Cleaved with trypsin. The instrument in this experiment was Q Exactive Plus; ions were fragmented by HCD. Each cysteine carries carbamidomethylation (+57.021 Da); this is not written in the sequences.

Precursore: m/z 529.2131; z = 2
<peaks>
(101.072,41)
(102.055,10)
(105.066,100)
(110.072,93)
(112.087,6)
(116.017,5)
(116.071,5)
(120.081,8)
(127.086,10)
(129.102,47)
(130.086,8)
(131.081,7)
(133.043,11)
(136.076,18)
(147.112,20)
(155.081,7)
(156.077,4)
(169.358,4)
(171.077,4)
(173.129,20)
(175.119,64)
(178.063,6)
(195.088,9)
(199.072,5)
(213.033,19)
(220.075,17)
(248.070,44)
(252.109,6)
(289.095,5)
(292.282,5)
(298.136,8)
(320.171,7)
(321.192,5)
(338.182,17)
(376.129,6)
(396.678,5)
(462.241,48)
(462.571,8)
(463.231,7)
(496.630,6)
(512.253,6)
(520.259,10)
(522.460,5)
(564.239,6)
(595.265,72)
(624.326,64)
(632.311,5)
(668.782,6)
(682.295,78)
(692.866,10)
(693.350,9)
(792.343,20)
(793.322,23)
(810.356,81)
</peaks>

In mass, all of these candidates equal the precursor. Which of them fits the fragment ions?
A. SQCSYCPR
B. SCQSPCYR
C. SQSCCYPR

Candidate B: SCQSPCYR. Count of matched b and y ions: 5 for A, 8 for B and 3 for C.

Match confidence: 98%
Peak identities: 810.36 -> y6, 682.30 -> y5, 595.27 -> y4, 175.12 -> y1, 248.07 -> b2, 101.07 -> immonium Q, 793.32 -> y6-17, 792.34 -> y6-18, 136.08 -> immonium Y, 220.08 -> a2, 338.18 -> y2, 133.04 -> immonium C(cam), 298.14 -> y4(2+), 320.17 -> y2-18, 376.13 -> b3, 112.09 -> immonium R-17, 289.10 -> internal CQ, 396.68 -> y6-18(2+)